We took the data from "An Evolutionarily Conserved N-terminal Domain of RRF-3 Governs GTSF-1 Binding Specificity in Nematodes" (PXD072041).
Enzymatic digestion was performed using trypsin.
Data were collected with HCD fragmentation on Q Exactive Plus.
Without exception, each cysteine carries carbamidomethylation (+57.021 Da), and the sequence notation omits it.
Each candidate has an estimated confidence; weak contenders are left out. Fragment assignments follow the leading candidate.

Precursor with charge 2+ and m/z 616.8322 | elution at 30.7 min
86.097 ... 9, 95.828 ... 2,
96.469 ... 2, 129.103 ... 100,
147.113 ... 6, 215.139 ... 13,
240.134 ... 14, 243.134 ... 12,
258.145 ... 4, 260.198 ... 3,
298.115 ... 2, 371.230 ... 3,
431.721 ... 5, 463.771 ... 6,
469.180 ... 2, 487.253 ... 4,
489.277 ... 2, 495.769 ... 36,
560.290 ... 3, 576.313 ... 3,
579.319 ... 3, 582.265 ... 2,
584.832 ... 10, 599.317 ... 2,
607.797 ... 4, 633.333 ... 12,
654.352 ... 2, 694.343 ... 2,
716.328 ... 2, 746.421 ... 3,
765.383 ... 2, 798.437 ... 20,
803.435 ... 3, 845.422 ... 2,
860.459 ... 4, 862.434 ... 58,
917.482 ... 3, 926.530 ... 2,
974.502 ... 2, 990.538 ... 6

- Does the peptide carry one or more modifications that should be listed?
  Yes, it has oxidation on M7.

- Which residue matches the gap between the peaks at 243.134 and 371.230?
  Gap 128.096: lysine (K), residue mass 128.095.

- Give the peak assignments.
  - L/I immonium, 86.097
- y1-H2O, 129.103
- y1, 147.113
- a2, 215.139
- internal-EK-H2O, 240.134
- b2, 243.134
- internal-EK, 258.145
- y2, 260.198
- b3, 371.230
- y8²⁺, 431.721
- y9-CH4SO²⁺, 463.771
- y9-NH3²⁺, 487.253
- y9²⁺, 495.769
- y10²⁺, 560.290
- y5, 579.319
- p-CH4SO²⁺, 584.832
- b6, 654.352
- y6, 694.343
- y7, 765.383
- y8-CH4SO, 798.437
- y8, 862.434
- y9-CH4SO, 926.530
- y9, 990.538

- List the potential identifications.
  LEKPADM[Oxidation]ATIK
Assignment confidence: high, 99%

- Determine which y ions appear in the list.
  y1, y2, y5, y6, y7, y8, y9 and y10.

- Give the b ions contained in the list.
  b2, b3 and b6.

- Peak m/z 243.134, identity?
  Identity of m/z 243.134: b2 - the first 2 residues (LE), charge 1+.